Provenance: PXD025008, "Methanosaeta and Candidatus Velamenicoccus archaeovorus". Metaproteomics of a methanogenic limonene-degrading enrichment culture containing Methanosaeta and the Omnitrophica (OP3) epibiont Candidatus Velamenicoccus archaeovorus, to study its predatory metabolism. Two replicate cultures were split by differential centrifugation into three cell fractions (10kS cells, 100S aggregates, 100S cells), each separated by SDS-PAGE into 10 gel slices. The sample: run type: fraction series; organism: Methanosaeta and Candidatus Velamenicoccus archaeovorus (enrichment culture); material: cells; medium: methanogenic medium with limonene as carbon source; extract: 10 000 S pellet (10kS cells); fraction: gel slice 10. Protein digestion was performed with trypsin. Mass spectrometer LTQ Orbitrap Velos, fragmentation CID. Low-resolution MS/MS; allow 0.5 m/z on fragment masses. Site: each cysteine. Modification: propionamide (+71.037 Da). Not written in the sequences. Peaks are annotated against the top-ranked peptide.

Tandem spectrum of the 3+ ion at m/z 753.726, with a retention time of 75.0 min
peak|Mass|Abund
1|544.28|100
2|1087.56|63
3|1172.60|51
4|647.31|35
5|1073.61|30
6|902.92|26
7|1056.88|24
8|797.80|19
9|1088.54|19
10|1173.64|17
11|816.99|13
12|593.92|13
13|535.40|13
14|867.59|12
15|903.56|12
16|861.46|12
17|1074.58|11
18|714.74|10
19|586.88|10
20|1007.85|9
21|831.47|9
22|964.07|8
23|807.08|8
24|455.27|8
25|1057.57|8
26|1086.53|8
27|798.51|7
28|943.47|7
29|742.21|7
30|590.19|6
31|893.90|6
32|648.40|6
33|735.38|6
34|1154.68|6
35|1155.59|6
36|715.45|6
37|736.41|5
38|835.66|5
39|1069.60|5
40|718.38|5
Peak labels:
b5: 455.27
y9 2+: 544.28
b12 2+: 586.88
y4: 590.19
y10 2+: 593.92
y5: 647.31
y5 13C: 648.40
y12 2+: 714.74
b16 2+: 807.08
y14 2+: 816.99
b9: 831.47
b17 2+: 835.66
y7: 861.46
y15 2+: 867.59
y16-H2O 2+: 893.90
y16 2+: 902.92
y17-H2O 2+: 943.47
b19 2+: 964.07
b20 2+: 1056.88
y9-H2O: 1069.60
b11: 1073.61
b11 13C: 1074.58
y9: 1087.56
y9 13C: 1088.54
b12-H2O: 1154.68
b12: 1172.60
b12 13C: 1173.64
Sequence: GIANVATGFLEVPQ(+0.98)TIGQEWK
Confidence: 85%
Chemical formula: C103H159N25O32; Monoisotopic mass: 2258.1583 Da; Share of listed intensity explained: 83%; Bonds covered: 11 of 20